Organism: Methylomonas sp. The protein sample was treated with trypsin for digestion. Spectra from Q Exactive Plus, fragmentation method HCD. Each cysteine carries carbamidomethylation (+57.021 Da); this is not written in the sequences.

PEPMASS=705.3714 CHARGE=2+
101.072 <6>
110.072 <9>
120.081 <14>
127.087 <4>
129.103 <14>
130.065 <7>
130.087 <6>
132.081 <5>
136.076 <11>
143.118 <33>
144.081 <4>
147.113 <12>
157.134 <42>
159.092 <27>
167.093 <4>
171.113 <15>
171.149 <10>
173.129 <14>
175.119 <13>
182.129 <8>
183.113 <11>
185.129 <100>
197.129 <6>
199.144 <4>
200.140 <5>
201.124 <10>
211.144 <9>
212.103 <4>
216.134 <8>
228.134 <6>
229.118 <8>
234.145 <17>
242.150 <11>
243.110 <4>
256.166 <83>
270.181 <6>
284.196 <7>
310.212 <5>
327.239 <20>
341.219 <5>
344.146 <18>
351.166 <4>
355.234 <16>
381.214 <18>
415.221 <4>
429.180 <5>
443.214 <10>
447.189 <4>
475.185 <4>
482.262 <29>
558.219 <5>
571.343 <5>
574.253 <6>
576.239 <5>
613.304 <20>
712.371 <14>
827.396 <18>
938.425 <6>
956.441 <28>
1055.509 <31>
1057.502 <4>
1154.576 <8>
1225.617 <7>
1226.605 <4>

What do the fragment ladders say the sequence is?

The precursor has m/z 705.3714 and charge 2+, which gives a neutral mass of 1408.728 Da.

y ions: C-terminus first, starting mass water plus a proton (19.018):
y1 147.113: +128.095 = K
y2 234.145: +87.032 = S
y3 381.214: +147.069 = F
y4 482.262: +101.048 = T
y5 613.304: +131.042 = M
y6 712.371: +99.067 = V
y7 827.396: +115.025 = D
y8 956.441: +129.045 = E
y9 1055.509: +99.068 = V
y10 1154.576: +99.067 = V
y11 1225.617: +71.041 = A
Step from the last y ion to MH+: 184.12 = maybe A + L/I; order not shown

Here is the b series, read from the N-terminus and starting from a proton (1.007):
b2 185.129: +184.122 = maybe A + L/I; order not shown
b3 256.166: +71.037 = A
b4 355.234: +99.068 = V

That gives [184.122 Da]AVVEDVMTFSK; these steps do not settle the rest.

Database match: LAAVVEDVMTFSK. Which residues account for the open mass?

Gap 184.122 -> LA (184.121)
The peptide's calculated mass is 1408.727 Da.

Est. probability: 99%
Assignments: 120.08 is Imm-F, 129.10 is y(1)-18, 130.09 is y(1)-17, 143.12 is AV-28 internal, 147.11 is y(1), 157.13 is a(2), 171.11 is AV internal, 171.15 is VV-28 internal, 185.13 is b(2), 199.14 is VV internal, 201.12 is VE-28 internal, 216.13 is y(2)-18, 229.12 is VE internal, 234.15 is y(2), 242.15 is AAV internal, 256.17 is b(3), 270.18 is AVV internal, 327.24 is a(4), 341.22 is AAVV internal, 344.15 is VED internal, 355.23 is b(4), 381.21 is y(3), 443.21 is VVED internal, 447.19 is DVMT internal, 475.19 is EDVM internal, 482.26 is y(4), 613.30 is y(5), 712.37 is y(6), 827.40 is y(7), 938.43 is y(8)-18, 956.44 is y(8), 1055.51 is y(9), 1154.58 is y(10), 1225.62 is y(11)